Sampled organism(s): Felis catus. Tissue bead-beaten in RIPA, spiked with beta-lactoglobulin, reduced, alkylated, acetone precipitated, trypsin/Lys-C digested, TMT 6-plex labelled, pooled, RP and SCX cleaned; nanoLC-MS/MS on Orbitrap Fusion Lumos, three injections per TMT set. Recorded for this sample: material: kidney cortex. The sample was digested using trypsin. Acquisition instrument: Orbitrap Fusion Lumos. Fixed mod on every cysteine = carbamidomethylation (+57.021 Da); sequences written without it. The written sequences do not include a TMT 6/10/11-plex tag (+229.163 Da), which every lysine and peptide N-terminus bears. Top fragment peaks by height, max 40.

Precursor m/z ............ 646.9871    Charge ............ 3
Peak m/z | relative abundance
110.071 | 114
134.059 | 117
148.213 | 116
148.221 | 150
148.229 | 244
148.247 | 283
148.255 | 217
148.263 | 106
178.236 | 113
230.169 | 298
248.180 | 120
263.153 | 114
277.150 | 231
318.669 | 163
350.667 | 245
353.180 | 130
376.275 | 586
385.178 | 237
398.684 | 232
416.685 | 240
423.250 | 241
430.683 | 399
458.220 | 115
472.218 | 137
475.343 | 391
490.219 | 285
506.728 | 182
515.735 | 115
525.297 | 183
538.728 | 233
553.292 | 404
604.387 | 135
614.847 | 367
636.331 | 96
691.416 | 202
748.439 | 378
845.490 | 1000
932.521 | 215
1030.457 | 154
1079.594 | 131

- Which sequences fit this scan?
  EGHM[+15.9949]CFSPGSEVK (0.99)

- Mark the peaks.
  - imm. H, 110.071
- intact tag, 230.169
- b3(2+), 277.150
- b4(2+), 350.667
- y1, 376.275
- y6(2+), 423.250
- b5(2+), 430.683
- y2, 475.343
- a3, 525.297
- b7-H2O(2+), 538.728
- b3, 553.292
- y3, 604.387
- b4-CH4SO, 636.331
- y4, 691.416
- y5, 748.439
- y6, 845.490
- y7, 932.521
- b7-CH4SO, 1030.457
- y8, 1079.594